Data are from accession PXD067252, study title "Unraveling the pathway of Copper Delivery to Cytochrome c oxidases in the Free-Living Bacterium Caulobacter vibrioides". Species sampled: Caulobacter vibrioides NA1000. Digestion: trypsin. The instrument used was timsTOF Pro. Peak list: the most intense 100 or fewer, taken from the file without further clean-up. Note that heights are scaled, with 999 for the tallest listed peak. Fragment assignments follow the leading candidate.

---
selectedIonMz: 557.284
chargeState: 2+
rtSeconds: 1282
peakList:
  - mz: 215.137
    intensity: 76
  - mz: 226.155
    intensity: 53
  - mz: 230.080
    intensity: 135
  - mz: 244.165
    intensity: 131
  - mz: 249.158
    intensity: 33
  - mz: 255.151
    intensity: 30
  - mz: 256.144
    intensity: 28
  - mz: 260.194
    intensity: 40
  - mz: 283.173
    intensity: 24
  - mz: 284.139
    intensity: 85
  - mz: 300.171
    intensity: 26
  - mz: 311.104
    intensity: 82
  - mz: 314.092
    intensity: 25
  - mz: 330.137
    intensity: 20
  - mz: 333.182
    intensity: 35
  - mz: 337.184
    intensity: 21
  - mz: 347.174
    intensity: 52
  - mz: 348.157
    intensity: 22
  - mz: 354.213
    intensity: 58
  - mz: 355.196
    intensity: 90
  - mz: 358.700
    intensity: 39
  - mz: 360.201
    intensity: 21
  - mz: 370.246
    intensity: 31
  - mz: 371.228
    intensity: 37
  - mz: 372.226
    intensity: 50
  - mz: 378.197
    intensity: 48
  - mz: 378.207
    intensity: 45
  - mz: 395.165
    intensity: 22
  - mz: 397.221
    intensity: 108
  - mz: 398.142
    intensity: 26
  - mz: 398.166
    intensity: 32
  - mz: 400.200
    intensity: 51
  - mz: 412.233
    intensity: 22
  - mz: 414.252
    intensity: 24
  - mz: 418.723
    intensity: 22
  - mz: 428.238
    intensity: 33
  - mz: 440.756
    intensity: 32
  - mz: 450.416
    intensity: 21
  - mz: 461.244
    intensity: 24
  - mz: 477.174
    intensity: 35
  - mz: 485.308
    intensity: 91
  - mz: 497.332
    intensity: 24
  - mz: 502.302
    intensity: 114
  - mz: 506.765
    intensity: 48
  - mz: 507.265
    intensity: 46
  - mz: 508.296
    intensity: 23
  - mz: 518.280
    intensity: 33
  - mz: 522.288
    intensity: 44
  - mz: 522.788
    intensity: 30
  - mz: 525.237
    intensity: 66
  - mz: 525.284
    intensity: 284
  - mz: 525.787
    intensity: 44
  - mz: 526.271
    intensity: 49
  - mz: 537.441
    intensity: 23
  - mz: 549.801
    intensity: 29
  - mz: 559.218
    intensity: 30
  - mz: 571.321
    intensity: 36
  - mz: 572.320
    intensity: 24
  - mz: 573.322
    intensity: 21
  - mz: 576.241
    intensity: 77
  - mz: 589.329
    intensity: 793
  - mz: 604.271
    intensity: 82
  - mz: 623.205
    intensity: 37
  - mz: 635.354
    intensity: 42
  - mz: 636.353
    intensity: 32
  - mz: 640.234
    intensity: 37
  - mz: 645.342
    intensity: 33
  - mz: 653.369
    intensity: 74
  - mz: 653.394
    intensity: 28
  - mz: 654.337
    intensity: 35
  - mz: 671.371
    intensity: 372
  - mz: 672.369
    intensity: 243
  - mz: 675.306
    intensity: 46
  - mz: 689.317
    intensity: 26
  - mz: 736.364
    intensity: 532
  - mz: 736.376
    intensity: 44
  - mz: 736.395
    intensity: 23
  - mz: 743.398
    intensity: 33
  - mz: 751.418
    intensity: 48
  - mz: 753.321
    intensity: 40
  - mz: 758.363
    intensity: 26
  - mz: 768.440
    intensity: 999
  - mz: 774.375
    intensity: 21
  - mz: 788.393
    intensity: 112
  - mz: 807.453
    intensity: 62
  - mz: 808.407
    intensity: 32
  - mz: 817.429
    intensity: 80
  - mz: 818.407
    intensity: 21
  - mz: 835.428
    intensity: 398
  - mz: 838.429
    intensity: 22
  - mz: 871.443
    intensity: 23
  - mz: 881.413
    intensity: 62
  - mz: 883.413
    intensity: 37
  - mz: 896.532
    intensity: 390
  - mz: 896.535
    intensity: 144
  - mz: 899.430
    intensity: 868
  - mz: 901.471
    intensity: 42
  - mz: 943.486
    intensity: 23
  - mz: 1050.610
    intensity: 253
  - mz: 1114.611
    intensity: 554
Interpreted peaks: 260.194 y(2) +IK, 502.302 y(5) +GGQ, 589.329 y(6) +S, 736.364 y(7) +M[+15.9949], 899.430 y(8) +Y, 506.765 y(9)^2+ +L, 215.137 b(2) +TL, 378.207 b(3) +Y, 525.237 b(4) +M[+15.9949], 370.246 y(3)-H2O, 371.228 y(3)-NH3, 571.321 y(6)-H2O, 672.369 y(7)-CH4SO, 835.428 y(8)-CH4SO, 881.413 y(8)-H2O, 525.284 p-CH4SO^2+, 330.137 internal SGGQ, 507.265 y(9)^2+ 13C, 525.787 p-CH4SO^2+ 13C, 572.320 y(6)-H2O 13C
First choice: TLYM[+15.9949]SGGQIK
Match confidence: confident
Other candidates: none close
Modified residues: oxidation on M4; Formula: C48H80N12O16S; Explained intensity: 39%; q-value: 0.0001; Protein: Pyruvate dehydrogenase E1 component subunit beta (CCNA_01800, A0A0H3C950); Protein positions: 225-234; Precursor neutral mass: 1112.553 Da; Residues the ladder does not order: G6-Q8, I9-K10
Another precursor seems to contribute: AM[+15.9949]KPWIQPK [z=2] - 244.165 y(2), 347.174 b(3), 372.226 y(3), 485.308 y(4), 768.440 y(6), 871.443 b(7), 896.535 y(7)